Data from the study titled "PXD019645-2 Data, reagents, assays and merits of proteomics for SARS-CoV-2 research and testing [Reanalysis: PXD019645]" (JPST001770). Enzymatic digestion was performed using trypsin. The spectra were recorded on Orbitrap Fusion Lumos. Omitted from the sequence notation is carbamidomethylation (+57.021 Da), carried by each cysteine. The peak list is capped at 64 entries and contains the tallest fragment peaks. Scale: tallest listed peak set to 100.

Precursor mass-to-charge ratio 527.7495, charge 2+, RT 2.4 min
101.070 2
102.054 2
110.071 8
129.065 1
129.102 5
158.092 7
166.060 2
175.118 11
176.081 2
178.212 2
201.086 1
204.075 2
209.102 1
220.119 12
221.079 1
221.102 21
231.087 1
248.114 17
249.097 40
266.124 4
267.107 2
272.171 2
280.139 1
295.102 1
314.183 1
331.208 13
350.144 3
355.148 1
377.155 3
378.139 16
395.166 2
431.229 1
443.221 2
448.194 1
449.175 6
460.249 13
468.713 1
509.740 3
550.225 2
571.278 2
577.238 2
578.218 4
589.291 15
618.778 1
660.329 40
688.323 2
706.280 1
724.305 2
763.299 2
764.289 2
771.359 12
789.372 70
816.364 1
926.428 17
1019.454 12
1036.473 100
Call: QHEAEEGVR
Est. probability: 99%
Competing matches: none
PTMs: none; Elemental formula: C42H67N15O17; Theoretical neutral mass: 1053.4839 Da; Precursor error: +0.5 ppm; Matched intensity: 63%; Bond coverage: 7 of 8; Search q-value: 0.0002; Precursor neutral mass: 1053.484 Da
Peaks accounted for:
101.070 2 a1
102.054 2 E immonium
110.071 8 H immonium
129.065 1 n/a
129.102 5 n/a
158.092 7 y1-NH3
166.060 2 n/a
175.118 11 y1
176.081 2 n/a
178.212 2 n/a
201.086 1 int. EA
204.075 2 n/a
209.102 1 n/a
220.119 12 n/a
221.079 1 n/a
221.102 21 n/a
231.087 1 n/a
248.114 17 b2-H2O
249.097 40 b2-NH3
266.124 4 b2
267.107 2 int. HE
272.171 2 n/a
280.139 1 n/a
295.102 1 n/a
314.183 1 y3-NH3
331.208 13 y3
350.144 3 n/a
355.148 1 n/a
377.155 3 b3-H2O
378.139 16 b3-NH3
395.166 2 b3
431.229 1 n/a
443.221 2 y4-NH3
448.194 1 b4-H2O
449.175 6 b4-NH3
460.249 13 y4
468.713 1 n/a
509.740 3 n/a
550.225 2 n/a
571.278 2 y5-H2O
577.238 2 b5-H2O
578.218 4 b5-NH3
589.291 15 y5
618.778 1 n/a
660.329 40 y6
688.323 2 n/a
706.280 1 b6-H2O
724.305 2 n/a
763.299 2 b7-H2O
764.289 2 n/a
771.359 12 y7-H2O
789.372 70 y7
816.364 1 n/a
926.428 17 y8
1019.454 12 n/a
1036.473 100 n/a